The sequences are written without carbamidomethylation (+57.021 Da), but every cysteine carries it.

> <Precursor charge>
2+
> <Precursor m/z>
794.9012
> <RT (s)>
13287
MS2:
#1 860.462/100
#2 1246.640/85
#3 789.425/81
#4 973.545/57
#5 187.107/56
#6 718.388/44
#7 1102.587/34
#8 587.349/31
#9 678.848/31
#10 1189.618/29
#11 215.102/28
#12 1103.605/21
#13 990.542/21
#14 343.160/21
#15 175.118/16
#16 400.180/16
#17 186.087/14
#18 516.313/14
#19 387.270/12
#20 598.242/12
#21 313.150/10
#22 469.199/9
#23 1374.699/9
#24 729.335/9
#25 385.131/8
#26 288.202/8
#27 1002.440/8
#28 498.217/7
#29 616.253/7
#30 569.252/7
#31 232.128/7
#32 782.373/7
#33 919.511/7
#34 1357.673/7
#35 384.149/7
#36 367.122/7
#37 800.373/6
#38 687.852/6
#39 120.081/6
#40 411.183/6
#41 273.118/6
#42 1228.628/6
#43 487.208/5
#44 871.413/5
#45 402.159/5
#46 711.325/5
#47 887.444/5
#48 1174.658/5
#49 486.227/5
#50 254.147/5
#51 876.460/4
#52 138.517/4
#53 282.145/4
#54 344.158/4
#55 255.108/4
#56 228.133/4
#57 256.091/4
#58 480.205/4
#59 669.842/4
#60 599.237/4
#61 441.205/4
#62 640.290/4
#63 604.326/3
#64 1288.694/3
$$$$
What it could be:
1. DVQGSELAAMAEVLR [confident, 99%]
Modified residues: none
Chemical formula: C66H113N19O24S
Calculated monoisotopic mass: 1587.7927 Da
Error: -3.0 ppm
Bonds covered: 13 of 14
Neutral mass: 1587.788 Da
Residues the ladder does not order: D1-V2
Peak assignments:
  175.118 y(1)
  186.087 internal-QG
  187.107 a(2)
  215.102 b(2)
  228.133 internal-VQ
  255.108 internal-QGS-H2O
  273.118 internal-QGS
  288.202 y(2)
  343.160 b(3)
  387.270 y(3)
  400.180 b(4)
  402.159 internal-QGSE
  469.199 b(5)-H2O
  487.208 b(5)
  516.313 y(4)
  587.349 y(5)
  598.242 b(6)-H2O
  616.253 b(6)
  678.848 y(13)-H2O^2+
  687.852 y(13)^2+
  711.325 b(7)-H2O
  718.388 y(6)
  729.335 b(7)
  789.425 y(7)
  800.373 b(8)
  860.462 y(8)
  871.413 b(9)
  973.545 y(9)
  1102.587 y(10)
  1189.618 y(11)
  1228.628 y(12)-H2O
  1246.640 y(12)
  1357.673 y(13)-NH3
  1374.699 y(13)

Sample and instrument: Protein digestion was performed with trypsin. Instrument and fragmentation method: Q Exactive, HCD.